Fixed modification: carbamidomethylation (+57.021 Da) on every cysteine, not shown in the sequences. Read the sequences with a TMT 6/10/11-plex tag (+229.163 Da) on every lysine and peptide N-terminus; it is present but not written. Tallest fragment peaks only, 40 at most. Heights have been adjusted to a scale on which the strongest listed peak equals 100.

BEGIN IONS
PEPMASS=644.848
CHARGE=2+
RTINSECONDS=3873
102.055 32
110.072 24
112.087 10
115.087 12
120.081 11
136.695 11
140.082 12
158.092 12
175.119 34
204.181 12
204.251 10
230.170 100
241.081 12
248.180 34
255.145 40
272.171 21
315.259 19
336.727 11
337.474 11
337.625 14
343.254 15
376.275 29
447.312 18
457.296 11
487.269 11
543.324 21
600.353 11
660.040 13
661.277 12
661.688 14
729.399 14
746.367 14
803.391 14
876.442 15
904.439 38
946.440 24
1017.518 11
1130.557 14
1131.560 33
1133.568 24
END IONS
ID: INCEGTIPR
Estimated confidence: confident
Calculated mass: 1287.6808 Da; Cleavages seen: 7 of 8; Taxon: Mus musculus; Precursor neutral mass: 1287.681 Da
Peak annotations:
- 175.12: y1
- 272.17: y2
- 543.32: y5
- 946.44: y8
- 343.25: b1
- 457.30: b2
- 746.37: b4
- 803.39: b5
- 904.44: b6
- 1017.52: b7
- 158.09: y1-NH3
- 255.15: y2-NH3
- 315.26: a1
- 876.44: a6
- 102.06: imm(E)
- 112.09: imm(R-NH3)
- 230.17: cleaved tag

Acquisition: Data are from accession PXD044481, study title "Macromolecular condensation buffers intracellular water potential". Biological source: Mus musculus. Sample conditions: material: primary lung fibroblasts; tmt channels: control, hypoosmotic, hyperosmotic, low temperature, high temperature (duplicates) mixed in one run. Protein cleavage by trypsin. Note that the data were acquired on Q Exactive with HCD fragmentation.